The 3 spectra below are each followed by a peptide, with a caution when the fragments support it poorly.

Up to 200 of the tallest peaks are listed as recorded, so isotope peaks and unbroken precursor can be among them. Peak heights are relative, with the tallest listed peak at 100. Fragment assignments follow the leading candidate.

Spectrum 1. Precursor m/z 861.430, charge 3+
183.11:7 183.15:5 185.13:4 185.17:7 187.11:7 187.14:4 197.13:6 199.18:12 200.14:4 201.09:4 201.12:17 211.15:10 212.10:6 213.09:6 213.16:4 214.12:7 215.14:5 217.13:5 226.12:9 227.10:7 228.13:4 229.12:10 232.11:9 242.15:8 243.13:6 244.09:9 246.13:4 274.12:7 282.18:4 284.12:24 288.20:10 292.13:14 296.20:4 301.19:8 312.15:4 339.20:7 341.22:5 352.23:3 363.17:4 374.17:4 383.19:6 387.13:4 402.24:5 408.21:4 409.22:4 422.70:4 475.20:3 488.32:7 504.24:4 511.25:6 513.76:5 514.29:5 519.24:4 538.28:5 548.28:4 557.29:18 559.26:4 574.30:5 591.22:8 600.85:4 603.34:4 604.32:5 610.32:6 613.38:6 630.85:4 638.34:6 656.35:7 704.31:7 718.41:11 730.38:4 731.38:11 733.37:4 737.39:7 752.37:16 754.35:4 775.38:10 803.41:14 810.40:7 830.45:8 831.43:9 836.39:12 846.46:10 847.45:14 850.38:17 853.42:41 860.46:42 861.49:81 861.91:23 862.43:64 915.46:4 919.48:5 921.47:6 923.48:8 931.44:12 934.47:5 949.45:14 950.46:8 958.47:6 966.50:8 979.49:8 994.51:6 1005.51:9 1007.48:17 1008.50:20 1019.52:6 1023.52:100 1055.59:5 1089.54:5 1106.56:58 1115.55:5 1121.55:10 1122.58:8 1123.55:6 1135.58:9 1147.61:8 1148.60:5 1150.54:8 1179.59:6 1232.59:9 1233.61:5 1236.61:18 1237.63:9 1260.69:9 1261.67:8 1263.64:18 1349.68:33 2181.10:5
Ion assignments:
- b2-CH4SO, 213.09
- internal GGV, 214.12
- internal LGG, 228.13
- internal PAD, 284.12
- internal LQV, 341.22
- internal VPAD, 383.19
- b4-H2O, 387.13
- y3, 409.22
- internal PADLGG, 511.25
- b6-H2O, 591.22
- b7-H2O, 704.31
- y6, 752.37
- y7-NH3, 836.39
- b8, 850.38
- y7, 853.42
- y18-H2O²⁺, 921.47
- b9-H2O, 931.44
- b9, 949.45
- y8, 966.50
- y9-H2O, 1005.51
- y9, 1023.52
- y10, 1122.58
- y12, 1236.61
Matches:
1. EM(ox)GAFGLQVPADLGGVGLTNTQYAR as its M+1 isotope [high]

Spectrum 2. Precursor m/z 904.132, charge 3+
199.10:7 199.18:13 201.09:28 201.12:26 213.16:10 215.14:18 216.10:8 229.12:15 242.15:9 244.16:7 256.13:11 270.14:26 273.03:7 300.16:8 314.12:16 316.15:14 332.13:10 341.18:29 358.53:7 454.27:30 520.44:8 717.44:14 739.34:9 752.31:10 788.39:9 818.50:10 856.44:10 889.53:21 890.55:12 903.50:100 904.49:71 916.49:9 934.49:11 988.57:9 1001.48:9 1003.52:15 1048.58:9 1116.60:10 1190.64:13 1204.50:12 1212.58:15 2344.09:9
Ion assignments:
- b2, 201.09
- b3-H2O, 314.12
- b3, 332.13
- y7, 717.44
- y8, 818.50
- y9, 889.53
Matches:
1. EAMFDTYDTVHAVLQVATGVISTLK as its M+1 isotope [low]

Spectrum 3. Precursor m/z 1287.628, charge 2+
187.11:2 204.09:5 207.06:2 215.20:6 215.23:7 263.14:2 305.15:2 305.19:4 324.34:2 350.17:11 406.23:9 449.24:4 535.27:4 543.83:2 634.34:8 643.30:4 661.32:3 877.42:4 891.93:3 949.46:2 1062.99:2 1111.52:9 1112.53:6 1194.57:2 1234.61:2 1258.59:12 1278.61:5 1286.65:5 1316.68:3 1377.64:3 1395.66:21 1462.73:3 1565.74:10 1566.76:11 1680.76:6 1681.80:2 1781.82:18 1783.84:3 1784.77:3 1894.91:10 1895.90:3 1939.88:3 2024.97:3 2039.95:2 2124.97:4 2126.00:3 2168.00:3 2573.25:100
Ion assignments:
- b2, 187.11
- internal VY, 263.14
- y3, 305.19
- b3, 350.17
- y4, 406.23
- b4, 449.24
- y5, 535.27
- y6, 634.34
- b6-H2O, 661.32
- y8, 877.42
- y19²⁺, 1062.99
- y10, 1111.52
- y20²⁺, 1112.53
- y22-H2O²⁺, 1234.61
- y11, 1258.59
- precursor-NH3²⁺, 1278.61
- y12-H2O, 1377.64
- y12, 1395.66
- b13, 1462.73
- y14, 1565.74
- y15, 1680.76
- y16, 1781.82
- y17, 1894.91
- y17 iso1, 1895.90
- b17, 1939.88
- y19, 2124.97
- b19, 2168.00
Matches:
1. SVYVTEITDGLHFYAQDVETGTK as its M+1 isotope [very high]

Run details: The biological source of the sample is Danio rerio. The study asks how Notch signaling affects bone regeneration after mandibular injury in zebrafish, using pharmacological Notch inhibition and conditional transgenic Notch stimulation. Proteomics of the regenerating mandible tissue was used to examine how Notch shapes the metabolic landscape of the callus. Digest: trypsin. The spectra were recorded on Q Exactive HF. These are deconvoluted peaks, so an ion of higher charge, the precursor included, can appear at its 1+ m/z.